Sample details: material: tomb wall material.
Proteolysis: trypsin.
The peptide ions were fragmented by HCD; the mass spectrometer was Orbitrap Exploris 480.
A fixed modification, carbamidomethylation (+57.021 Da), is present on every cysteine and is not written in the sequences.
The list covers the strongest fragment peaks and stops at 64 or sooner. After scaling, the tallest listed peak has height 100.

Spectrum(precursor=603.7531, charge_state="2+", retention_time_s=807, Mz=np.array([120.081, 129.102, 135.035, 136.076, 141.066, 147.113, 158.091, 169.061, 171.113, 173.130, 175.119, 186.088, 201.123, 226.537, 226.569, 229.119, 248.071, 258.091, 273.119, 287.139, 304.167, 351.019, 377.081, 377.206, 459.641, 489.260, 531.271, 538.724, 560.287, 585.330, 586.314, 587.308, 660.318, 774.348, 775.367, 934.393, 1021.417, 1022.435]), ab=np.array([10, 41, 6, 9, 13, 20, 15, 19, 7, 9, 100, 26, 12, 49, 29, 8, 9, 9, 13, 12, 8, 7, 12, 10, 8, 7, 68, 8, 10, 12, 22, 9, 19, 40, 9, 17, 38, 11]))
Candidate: ANSCNEPCVR [very high, 99%]
Modifications: only the fixed ones
Error: -0.1 ppm
Intensity explained: 51%
Annotated peaks: y1+ (175.12) | y4+ (531.27) | y5+ (660.32) | y6+ (774.35) | y7+ (934.39) | y8+ (1021.42) | b2+ (186.09) | b3+ (273.12) | b2-NH3+ (169.06) | a2+ (158.09) | internal SC (248.07) | internal PC (258.09)